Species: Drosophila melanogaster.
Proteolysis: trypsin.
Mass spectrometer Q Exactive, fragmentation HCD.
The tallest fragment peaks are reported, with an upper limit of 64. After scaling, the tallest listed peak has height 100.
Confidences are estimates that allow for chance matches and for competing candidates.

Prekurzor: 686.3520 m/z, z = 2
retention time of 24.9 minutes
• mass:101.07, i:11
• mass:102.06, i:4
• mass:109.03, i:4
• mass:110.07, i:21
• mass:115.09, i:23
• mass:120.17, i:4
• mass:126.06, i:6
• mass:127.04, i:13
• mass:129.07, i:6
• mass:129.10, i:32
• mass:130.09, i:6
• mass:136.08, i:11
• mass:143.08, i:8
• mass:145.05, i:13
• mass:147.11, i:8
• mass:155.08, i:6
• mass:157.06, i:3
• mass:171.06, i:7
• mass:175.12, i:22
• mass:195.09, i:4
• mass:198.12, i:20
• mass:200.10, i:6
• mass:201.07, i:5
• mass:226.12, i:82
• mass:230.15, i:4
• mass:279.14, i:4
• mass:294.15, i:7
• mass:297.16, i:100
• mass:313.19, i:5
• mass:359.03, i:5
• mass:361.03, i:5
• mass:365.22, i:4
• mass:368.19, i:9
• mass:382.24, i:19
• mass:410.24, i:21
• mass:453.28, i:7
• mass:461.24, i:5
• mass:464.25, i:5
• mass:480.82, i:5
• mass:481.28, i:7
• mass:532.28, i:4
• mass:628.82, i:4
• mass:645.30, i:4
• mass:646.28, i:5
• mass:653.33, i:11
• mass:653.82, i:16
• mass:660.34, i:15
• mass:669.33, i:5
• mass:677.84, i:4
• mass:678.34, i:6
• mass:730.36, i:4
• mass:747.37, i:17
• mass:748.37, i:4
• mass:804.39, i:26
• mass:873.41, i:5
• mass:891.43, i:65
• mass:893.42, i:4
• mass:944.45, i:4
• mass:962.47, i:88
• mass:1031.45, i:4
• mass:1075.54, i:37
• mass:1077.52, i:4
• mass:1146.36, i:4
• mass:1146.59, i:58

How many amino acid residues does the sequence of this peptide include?
Number of residues: 16.

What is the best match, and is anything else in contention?
PQAIASGSGAASGAAR (0.99)

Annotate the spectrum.
mz,ion
101.07,imm(Q)
115.09,int(AA-CO)
129.07,int(GA)
143.08,int(AA)
175.12,y1
198.12,a2
200.10,int(QA)
226.12,b2
279.14,b3-H2O
297.16,b3
313.19,int(QAI)
382.24,a4
410.24,b4
453.28,a5
461.24,y5
464.25,b5-NH3
481.28,b5
532.28,y6
628.82,y15-H2O^2
660.34,y8
677.84,parent-NH3^2
747.37,y9
804.39,y10
873.41,y11-H2O
891.43,y11
944.45,y12-H2O
962.47,y12
1075.54,y13
1146.59,y14

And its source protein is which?
ADAM10 endopeptidase (kuz, Q94902), residues 1062 to 1077.